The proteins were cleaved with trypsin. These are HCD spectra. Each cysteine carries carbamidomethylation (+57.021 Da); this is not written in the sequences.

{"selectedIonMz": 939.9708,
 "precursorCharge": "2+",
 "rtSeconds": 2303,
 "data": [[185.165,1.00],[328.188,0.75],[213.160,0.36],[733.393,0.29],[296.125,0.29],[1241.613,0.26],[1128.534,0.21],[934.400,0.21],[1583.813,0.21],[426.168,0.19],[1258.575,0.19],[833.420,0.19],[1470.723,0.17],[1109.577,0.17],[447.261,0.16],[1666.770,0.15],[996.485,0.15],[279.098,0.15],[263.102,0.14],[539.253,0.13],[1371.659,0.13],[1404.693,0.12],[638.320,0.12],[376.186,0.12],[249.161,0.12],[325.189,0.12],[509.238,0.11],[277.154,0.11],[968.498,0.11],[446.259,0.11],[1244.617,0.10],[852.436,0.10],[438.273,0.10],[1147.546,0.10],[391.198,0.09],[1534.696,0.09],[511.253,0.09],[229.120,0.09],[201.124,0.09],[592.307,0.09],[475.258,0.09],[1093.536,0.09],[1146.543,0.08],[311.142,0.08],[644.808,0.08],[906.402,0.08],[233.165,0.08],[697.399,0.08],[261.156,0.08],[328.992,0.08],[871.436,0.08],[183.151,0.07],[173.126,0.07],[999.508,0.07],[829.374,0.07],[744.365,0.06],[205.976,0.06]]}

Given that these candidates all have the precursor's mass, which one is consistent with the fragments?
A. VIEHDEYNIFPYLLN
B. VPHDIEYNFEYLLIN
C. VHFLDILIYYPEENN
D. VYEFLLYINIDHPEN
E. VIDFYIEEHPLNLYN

Answer: E

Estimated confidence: 0.99
Interpreted peaks: 296.125 y2, 733.393 y6, 999.508 y8, 1128.534 y9, 1241.613 y10, 1404.693 y11, 1666.770 y13, 213.160 b2, 328.188 b3, 475.258 b4, 638.320 b5, 1146.543 b9, 1470.723 b12, 1583.813 b13, 279.098 y2-NH3, 391.198 y3-H2O, 1534.696 y12-NH3, 185.165 a2, 447.261 a4, 201.124 int(ID-CO), 229.120 int(ID), 249.161 int(YI-CO), 263.102 int(DF), 277.154 int(YI), 311.142 int(FY), 325.189 int(PLN), 376.186 int(IDF), 426.168 int(DFY), 438.273 int(PLNL), 509.238 int(IEEH), 539.253 int(IDFY), 1147.546 b9 13C